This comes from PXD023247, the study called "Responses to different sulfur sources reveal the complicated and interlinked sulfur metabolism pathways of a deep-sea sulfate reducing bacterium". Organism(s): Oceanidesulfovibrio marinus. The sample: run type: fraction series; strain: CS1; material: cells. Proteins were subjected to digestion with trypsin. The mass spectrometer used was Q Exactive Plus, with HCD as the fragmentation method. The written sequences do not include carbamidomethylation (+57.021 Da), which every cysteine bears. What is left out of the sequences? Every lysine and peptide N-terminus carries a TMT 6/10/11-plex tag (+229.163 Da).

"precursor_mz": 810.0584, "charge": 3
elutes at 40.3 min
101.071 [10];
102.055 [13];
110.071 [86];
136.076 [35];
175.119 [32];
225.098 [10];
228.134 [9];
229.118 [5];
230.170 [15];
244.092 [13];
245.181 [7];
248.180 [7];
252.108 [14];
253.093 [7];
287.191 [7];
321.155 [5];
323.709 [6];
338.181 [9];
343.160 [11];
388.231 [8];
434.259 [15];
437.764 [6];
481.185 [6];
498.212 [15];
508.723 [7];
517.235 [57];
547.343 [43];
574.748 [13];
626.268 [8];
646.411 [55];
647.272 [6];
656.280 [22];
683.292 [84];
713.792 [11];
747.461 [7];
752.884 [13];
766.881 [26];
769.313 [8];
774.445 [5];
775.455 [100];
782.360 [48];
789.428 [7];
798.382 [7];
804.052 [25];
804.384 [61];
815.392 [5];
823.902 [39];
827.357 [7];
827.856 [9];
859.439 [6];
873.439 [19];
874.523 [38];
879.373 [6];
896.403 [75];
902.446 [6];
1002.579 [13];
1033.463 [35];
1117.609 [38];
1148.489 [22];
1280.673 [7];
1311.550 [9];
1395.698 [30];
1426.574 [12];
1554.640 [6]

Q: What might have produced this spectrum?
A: GFLVEVQDYDHNVGQCYR
Certainty: 99%

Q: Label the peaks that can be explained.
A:
y1 175.12
y2 338.18
y3 498.21
y4 626.27
y5 683.29
y6 782.36
y7 896.40
y8 1033.46
y8 2+ 517.24
y9 1148.49
y9 2+ 574.75
y10 1311.55
y10 2+ 656.28
y11 1426.57
y11 2+ 713.79
y12 1554.64
y13 2+ 827.36
b1 287.19
b2 434.26
b3 547.34
b4 646.41
b5 775.46
b6 874.52
b7 1002.58
b8 1117.61
b9 1280.67
b10 1395.70
b11 2+ 766.88
b12 2+ 823.90
b13 2+ 873.44
y2-NH3 321.16
y3-NH3 481.19
y7-NH3 879.37
y8-NH3 2+ 508.72
y10-H2O 2+ 647.27
y12-NH3 2+ 769.31
b12-NH3 2+ 815.39
a5 747.46
precursor-H2O 3+ 804.05
precursor-NH3 3+ 804.38
internal-DH-CO 225.10
internal-VQ 228.13
internal-VE 229.12
internal-QD 244.09
internal-HN 252.11
internal-DH 253.09
internal-VQD 343.16
imm Q 101.07
imm E 102.06
imm H 110.07
imm Y 136.08
tag ion 230.17
y13 2+ 13C 827.86

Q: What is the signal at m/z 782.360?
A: The annotation at m/z 782.360 is y6, which stands for the last 6 residues (VGQCYR), charge 1+.

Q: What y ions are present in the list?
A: y1, y2, y3, y4, y5, y6, y7, y8, y9, y10, y11, y12 and y13.

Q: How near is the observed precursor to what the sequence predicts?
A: theoretical_mz=810.0566; error=+2.2 ppm.

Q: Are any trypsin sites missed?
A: None present.